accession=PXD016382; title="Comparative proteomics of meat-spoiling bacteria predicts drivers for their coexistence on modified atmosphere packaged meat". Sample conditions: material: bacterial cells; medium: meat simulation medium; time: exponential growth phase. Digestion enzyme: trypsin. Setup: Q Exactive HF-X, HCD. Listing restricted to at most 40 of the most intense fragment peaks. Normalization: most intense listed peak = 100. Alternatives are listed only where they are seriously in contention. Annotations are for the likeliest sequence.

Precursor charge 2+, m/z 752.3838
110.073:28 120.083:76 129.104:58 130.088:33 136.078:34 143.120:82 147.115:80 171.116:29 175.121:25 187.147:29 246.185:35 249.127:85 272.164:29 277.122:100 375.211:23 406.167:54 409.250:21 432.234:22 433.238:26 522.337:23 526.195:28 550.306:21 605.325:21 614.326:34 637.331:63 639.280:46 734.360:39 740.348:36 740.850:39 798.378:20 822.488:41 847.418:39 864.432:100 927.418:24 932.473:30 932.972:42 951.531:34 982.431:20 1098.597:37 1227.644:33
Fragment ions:
m/z 147.115: y1+
m/z 246.185: y2+
m/z 409.250: y3+
m/z 522.337: y4+
m/z 822.488: y7+
m/z 951.531: y8+
m/z 1098.597: y9+
m/z 1227.644: y10+
m/z 614.326: y10++
m/z 277.122: b2+
m/z 406.167: b3+
m/z 982.431: b8+
m/z 129.104: y1-H2O+
m/z 130.088: y1-NH3+
m/z 605.325: y10-H2O++
m/z 249.127: a2+
m/z 120.083: imm F
m/z 136.078: imm Y
Sequence: FEEFEGKDIYVK (confidence 99%)
Mods: none
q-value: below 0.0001
Precursor neutral mass: 1502.753 Da